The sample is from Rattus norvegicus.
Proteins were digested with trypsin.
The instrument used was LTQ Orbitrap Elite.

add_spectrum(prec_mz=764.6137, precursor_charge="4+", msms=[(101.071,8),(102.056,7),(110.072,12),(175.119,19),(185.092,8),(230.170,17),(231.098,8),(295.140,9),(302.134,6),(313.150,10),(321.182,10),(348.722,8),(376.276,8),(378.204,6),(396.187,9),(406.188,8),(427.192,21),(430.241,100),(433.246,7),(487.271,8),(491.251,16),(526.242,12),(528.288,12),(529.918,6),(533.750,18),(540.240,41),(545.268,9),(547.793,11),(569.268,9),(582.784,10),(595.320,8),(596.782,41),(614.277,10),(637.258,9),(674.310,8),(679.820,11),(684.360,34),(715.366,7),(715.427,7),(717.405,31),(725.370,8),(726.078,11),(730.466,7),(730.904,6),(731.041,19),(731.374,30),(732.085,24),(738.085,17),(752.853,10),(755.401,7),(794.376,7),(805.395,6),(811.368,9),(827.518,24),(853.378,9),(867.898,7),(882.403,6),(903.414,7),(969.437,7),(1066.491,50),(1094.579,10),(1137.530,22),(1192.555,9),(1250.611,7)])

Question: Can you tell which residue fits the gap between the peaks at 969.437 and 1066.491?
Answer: Measured gap 97.054 versus residue mass 97.053: a match to proline (P).

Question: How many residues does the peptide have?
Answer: Number of residues: 26.

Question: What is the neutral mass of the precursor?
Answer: Neutral mass: 3054.426 Da; formula: (m/z − 1.00728) × 4.

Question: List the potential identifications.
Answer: [TMT6plex]-RAS[Phospho]DNPELPSQTEAIAPSAHEDPSAR - very strong, 99%

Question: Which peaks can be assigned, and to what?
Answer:
  101.071 imm Q
  102.056 imm E
  110.072 imm H
  175.119 y1
  185.092 internal-PS
  230.170 tag ion
  231.098 internal-TE
  295.140 internal-PSQ-H2O
  302.134 internal-TEA
  313.150 internal-PSQ
  321.182 b4-H3PO4²⁺
  378.204 b5-H3PO4²⁺
  406.188 y7²⁺
  427.192 b5²⁺
  430.241 y4
  491.251 b7-H3PO4²⁺
  533.750 y10²⁺
  540.240 b7²⁺
  545.268 y5
  547.793 b8-H3PO4²⁺
  569.268 y11²⁺
  596.782 b8²⁺
  614.277 internal-PSQTEA
  637.258 internal-PSAHED
  674.310 y6
  679.820 b10-H2O²⁺
  752.853 b11²⁺
  755.401 b5-H3PO4
  794.376 b12-H2O²⁺
  811.368 y7
  853.378 b5
  867.898 b13²⁺
  882.403 y8
  903.414 b14²⁺
  969.437 y9
  1066.491 y10
  1094.579 b8-H3PO4
  1137.530 y11
  1192.555 b8
  1250.611 y12